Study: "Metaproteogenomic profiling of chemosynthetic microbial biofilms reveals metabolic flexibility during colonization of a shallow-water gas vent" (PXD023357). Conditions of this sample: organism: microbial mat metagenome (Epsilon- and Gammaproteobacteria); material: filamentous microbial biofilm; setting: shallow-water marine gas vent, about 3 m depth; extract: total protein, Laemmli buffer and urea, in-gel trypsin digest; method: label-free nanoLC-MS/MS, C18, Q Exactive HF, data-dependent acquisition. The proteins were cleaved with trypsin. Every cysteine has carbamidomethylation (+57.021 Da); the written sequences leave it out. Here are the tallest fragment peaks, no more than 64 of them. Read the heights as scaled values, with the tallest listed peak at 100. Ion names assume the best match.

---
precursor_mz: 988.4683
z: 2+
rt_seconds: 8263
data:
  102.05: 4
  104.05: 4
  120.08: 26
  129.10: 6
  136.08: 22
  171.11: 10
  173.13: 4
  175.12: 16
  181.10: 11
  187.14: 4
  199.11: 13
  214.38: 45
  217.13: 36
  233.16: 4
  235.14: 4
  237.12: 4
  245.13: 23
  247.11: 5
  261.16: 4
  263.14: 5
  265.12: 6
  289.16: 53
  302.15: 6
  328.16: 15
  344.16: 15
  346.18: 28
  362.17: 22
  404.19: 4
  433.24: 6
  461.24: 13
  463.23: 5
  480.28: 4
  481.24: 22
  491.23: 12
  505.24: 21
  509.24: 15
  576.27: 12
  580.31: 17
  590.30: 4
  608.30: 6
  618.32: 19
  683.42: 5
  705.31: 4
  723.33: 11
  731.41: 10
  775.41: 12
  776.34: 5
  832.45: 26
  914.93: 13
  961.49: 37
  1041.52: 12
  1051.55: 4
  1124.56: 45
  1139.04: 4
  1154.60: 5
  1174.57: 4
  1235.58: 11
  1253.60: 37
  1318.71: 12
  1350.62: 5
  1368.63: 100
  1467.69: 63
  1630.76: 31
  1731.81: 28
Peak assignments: 1368.63: y11; 1467.69: y12; 289.16: y2; 1124.56: y9; 1253.60: y10; 961.49: y8; 217.13: a2; 1630.76: y13; 1731.81: y14; 346.18: b3; 832.45: y7; 120.08: immonium F; 245.13: b2; 481.24: a4; 362.17: internal PTY; 136.08: immonium Y; 505.24: y4; 618.32: y5; 580.31: a5; 175.12: y1; 344.16: internal PTY-H2O; 509.24: b4; 328.16: b3-H2O; 914.93: y15^2; 199.11: internal PT; 461.24: internal PTYV; 576.27: internal PTYVD; 491.23: b4-H2O; 181.10: internal PT-H2O; 1235.58: y10-H2O; 723.33: b6; 731.41: y6; 171.11: internal PT-CO; 265.12: internal TY; 608.30: b5; 247.11: internal TY-H2O; 1350.62: y11-H2O; 263.14: internal YV; 590.30: b5-H2O; 705.31: internal PTYVDE; 102.05: immonium E; 237.12: internal TY-CO; 404.19: y3; 235.14: internal YV-CO
Rank 1: FPTYVDEYETLLTDNR
P(correct): 0.99
Modifications: none
Elemental formula: C89H130N20O31
Precursor error: +0.5 ppm
Matched intensity: 85%
Bonds covered: 15 of 15
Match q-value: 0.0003
Precursor neutral mass: 1974.922 Da
Order taken from the database: none